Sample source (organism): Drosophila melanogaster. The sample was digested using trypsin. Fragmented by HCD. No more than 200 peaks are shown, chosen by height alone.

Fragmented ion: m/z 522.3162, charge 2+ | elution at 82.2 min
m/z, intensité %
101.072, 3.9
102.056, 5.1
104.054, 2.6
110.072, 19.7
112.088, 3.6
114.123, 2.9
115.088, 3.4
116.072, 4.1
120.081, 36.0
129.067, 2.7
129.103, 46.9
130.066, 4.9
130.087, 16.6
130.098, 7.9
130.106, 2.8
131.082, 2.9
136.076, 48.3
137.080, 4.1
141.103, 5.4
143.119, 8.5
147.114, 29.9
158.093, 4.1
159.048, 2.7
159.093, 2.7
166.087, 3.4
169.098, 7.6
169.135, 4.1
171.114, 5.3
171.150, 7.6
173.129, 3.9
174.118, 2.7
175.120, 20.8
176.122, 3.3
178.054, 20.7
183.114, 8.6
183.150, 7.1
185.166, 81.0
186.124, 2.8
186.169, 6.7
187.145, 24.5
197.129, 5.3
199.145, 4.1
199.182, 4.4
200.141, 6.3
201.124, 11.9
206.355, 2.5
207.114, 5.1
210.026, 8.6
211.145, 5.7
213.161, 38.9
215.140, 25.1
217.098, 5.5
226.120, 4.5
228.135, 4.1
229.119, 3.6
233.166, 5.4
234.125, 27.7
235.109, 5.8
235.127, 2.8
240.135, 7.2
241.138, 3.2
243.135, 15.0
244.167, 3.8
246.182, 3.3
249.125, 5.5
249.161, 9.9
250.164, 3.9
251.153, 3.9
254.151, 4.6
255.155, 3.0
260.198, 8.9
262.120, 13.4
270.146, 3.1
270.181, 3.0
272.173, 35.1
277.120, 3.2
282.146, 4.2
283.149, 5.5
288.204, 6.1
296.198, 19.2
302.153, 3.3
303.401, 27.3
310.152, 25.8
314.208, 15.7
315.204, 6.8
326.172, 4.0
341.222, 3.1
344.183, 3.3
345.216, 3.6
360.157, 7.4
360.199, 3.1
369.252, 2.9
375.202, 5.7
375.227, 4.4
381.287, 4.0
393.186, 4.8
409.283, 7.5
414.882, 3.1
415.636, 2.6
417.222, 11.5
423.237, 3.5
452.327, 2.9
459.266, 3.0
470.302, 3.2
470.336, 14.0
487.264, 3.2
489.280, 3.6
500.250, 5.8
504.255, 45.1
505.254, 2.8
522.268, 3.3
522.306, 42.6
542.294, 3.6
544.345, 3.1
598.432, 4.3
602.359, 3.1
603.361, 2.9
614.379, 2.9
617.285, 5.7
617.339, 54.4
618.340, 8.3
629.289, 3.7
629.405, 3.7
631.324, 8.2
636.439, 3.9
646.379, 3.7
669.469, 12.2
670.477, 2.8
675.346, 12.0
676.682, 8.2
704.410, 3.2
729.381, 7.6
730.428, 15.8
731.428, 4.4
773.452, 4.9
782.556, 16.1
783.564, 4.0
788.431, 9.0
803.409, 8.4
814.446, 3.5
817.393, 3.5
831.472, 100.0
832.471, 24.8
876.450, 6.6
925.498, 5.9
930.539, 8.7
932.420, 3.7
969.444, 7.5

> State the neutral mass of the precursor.
1042.618 Da, which is the difference m/z − 1.00728 multiplied by 2.

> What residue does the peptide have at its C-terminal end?
R (arginine).

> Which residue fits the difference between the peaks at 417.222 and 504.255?
The two peaks differ by 87.033; this matches serine (S), residue mass 87.032.

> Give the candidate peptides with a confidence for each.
{"IVTILSGGQR": "confident, 99%"}

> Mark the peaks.
101.072 -> imm. Q, 112.088 -> imm. R-17, 158.093 -> y1-17, 175.120 -> y1, 176.122 -> y1 M+1, 185.166 -> a2, 186.169 -> a2 M+1, 213.161 -> b2, 296.198 -> b3-18, 314.208 -> b3, 360.199 -> y3, 409.283 -> b4-18, 417.222 -> y4, 504.255 -> y5, 505.254 -> y5 M+1, 617.339 -> y6, 618.340 -> y6 M+1, 730.428 -> y7, 731.428 -> y7 M+1, 814.446 -> y8-17, 831.472 -> y8, 832.471 -> y8 M+1, 930.539 -> y9

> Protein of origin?
RH72958p (Dmel\CG2076, Q9VZ34), residues 330 to 339.